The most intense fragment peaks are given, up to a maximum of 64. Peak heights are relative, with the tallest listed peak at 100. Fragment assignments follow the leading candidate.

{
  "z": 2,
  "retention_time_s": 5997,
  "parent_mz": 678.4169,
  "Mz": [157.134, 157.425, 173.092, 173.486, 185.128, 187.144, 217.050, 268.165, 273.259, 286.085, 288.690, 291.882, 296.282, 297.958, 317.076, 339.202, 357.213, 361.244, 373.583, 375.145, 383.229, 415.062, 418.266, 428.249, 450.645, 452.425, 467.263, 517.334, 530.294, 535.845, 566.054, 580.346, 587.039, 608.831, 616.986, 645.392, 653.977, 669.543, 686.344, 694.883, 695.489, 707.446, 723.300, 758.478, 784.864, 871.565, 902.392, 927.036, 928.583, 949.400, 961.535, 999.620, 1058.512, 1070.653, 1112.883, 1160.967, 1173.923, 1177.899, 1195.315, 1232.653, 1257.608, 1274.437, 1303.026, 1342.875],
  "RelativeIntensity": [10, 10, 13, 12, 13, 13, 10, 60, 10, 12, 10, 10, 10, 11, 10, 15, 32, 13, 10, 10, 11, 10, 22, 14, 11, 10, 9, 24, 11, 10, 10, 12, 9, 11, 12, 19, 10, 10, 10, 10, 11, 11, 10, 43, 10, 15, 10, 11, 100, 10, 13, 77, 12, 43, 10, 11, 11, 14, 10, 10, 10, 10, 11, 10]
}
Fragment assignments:
157.134 → internal LA-28
173.092 → b2
185.128 → internal LA
268.165 → b3-18
339.202 → b4-18
357.213 → b4
361.244 → y3
418.266 → y4
428.249 → b5
467.263 → b6-18
517.334 → y5
580.346 → b7-18
645.392 → y6
758.478 → y7
871.565 → y8
928.583 → y9
999.620 → y10
1070.653 → y11
Proposed sequence: ATLAAGLIQVGTLK (99%)
Modified residues: none
Calculated monoisotopic mass: 1354.8184 Da
Protein match: Fe-assimilating protein 1 (h43, Q9LD42)
Protein positions: 122-135
Precursor neutral mass: 1354.819 Da
Order taken from the database: A1-T2, T12-K14

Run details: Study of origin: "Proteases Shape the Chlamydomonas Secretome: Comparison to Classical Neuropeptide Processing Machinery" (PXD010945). Origin (species): Chlamydomonas reinhardtii. The sample: material: soluble secretome of mating gametes; extract: SDS-PAGE gel slice, tryptic digest. Digestion was done with trypsin. Spectrometer: Orbitrap Fusion.